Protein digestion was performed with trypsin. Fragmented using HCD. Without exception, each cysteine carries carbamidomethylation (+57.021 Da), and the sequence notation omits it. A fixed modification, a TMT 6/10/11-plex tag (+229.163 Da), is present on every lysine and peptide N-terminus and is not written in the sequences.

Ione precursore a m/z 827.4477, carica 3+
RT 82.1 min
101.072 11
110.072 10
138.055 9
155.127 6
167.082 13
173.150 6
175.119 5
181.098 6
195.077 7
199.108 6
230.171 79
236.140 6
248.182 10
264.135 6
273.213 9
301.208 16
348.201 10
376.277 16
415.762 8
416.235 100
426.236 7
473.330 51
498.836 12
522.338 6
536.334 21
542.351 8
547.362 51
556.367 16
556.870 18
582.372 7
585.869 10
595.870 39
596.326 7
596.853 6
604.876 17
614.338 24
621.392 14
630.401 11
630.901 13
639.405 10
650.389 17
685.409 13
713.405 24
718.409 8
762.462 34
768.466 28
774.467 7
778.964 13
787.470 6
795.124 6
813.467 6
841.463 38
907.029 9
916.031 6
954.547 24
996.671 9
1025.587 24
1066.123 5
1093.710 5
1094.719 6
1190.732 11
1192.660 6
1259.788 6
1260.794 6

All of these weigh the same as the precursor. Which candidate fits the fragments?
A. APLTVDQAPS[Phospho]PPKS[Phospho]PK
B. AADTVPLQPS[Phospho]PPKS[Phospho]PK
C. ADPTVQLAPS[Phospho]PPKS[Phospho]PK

Option C.

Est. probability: 0.99
Labelled peaks: 376.277 [y1] | 473.330 [y2] | 301.208 [b1] | 416.235 [b2] | 614.338 [b4] | 713.405 [b5] | 841.463 [b6] | 954.547 [b7] | 1025.587 [b8] | 542.351 [y3-H3PO4] | 996.671 [y5-H3PO4] | 498.836 [y5-H3PO4^2+] | 1093.710 [y6-H3PO4] | 547.362 [y6-H3PO4^2+] | 596.326 [b4-H2O] | 273.213 [a1] | 685.409 [a5] | 813.467 [a6] | 181.098 [internal PT-H2O] | 199.108 [internal PT] | 426.236 [internal PTVQ] | 101.072 [immonium Q] | 230.171 [cleaved tag] | 1094.719 [y6-H3PO4 M+1]